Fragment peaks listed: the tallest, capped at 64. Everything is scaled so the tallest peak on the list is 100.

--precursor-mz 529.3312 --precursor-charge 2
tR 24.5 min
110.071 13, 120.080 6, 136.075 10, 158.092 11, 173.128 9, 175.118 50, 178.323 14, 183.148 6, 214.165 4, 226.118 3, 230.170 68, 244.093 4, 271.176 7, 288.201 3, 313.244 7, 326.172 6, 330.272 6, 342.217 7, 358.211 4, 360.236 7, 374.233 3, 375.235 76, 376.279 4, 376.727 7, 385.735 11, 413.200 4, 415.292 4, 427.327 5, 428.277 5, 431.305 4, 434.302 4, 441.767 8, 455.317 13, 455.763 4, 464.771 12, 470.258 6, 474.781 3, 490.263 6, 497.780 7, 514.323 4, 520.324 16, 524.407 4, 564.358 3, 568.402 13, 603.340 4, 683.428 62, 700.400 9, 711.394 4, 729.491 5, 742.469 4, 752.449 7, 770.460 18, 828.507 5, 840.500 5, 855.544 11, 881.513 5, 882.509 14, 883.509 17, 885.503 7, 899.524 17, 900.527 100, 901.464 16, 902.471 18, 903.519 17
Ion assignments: y1-NH3 158.092; y1 175.118; cleaved tag 230.170; y2-NH3 271.176; y2 288.201; internal-PID 326.172; a1 330.272; b4^2 342.217; y3-NH3 358.211; y3 375.235; b5-H2O^2 376.727; b5^2 385.735; internal-PIDS 413.200; a2 427.327; b2 455.317; y4 490.263; precursor-H2O^2 520.324; b3 568.402; y5 603.340; b4 683.428; y6 700.400; a5 742.469; b5-H2O 752.449; b5 770.460
Best candidate: K[TMT6plex]PIDSLR (80%); [TMT6plex]-KPIDSLR (10%)
The peaks do not settle the modification site.
From protein: Serine/arginine repetitive matrix protein 2 (SRRM2, Q9UQ35); Position in protein: 2680-2686

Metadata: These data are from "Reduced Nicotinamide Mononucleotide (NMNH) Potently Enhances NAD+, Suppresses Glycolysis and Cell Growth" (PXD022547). Sample origin: Homo sapiens. Conditions of this sample: material: cultured cells. The peptides come from proteins digested with trypsin. Instrument: Orbitrap Fusion Lumos; fragmentation: HCD.